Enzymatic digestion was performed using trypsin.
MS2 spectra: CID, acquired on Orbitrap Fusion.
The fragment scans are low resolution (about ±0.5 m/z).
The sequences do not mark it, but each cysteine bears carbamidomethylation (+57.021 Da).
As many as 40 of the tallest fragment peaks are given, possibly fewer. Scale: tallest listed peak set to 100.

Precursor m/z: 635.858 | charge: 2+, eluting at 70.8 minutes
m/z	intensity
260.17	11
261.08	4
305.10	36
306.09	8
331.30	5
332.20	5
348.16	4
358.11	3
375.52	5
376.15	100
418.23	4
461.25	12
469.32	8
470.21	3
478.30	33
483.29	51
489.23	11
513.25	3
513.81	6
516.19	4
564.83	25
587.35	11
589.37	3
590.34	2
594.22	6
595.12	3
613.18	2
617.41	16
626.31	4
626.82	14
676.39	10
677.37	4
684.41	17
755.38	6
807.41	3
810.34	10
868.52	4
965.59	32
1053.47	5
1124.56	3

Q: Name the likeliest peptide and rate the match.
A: AAYPIAPAALGAGK (almost certain, 99%)

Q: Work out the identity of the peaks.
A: y_4+ (332.20), y_11++ (483.29), y_12++ (564.83), b_6+ or y_7+ (587.35), precursor-H2O++ (626.82), y_8+ or b_7+ (684.41), y_10+ (868.52), y_11+ (965.59), b_13+ (1124.56)